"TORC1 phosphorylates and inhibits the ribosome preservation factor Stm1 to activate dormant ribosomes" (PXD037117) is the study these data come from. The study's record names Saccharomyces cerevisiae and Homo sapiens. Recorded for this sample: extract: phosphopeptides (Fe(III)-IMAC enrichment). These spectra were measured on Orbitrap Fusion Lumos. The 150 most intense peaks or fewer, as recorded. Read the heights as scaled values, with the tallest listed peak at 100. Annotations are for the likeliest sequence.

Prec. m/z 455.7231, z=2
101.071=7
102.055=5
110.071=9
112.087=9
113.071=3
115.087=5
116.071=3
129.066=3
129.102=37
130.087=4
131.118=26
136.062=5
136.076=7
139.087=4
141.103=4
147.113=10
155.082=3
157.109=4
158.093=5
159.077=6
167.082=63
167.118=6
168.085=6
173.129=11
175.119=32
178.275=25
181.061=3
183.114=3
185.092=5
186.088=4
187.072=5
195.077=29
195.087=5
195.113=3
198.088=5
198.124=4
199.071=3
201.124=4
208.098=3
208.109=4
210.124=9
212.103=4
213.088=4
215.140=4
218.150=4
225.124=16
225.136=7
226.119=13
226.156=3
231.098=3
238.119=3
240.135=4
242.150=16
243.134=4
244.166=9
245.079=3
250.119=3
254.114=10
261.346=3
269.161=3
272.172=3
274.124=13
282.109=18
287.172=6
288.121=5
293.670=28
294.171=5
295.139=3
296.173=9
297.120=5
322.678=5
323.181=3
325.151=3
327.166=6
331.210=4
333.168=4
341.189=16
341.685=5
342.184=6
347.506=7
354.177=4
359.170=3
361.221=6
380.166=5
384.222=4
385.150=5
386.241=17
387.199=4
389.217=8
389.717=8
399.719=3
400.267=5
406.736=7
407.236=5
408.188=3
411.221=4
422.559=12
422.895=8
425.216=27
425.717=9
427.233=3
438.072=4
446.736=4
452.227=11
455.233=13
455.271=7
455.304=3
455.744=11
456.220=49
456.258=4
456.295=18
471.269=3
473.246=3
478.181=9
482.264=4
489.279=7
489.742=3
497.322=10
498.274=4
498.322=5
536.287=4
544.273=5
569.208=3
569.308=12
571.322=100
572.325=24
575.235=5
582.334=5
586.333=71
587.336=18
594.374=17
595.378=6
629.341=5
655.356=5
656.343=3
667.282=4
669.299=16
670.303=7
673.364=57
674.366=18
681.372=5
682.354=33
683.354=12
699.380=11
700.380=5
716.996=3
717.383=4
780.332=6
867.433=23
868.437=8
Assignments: 571.322 (y6-H3PO4); 129.102 (y1-H2O); 572.325 (y6-H3PO4 13C); 386.241 (y4-H3PO4); 669.299 (y6); 242.150 (b2); 225.124 (b2-NH3); 699.380 (y7-H3PO4); 147.113 (y1); 101.071 (Imm-Q); 670.303 (y6 13C); 406.736 (p-H3PO4(2+)); 287.172 (y3-H3PO4); 780.332 (y7-NH3); 700.380 (y7-H3PO4 13C); 407.236 (p-H3PO4(2+) 13C); 385.150 (y3); 201.124 (y2-NH3); 130.087 (y1-NH3); 218.150 (y2); 427.233 (b4)
Candidate peptides:
1) LQGQVS(+79.97)AK	firm, 99%
Mods: phosphorylation on S6; Theoretical neutral mass: 909.4321 Da; Error: -0.5 ppm; Explained intensity: 21%; Backbone bonds with an ion: 5 of 7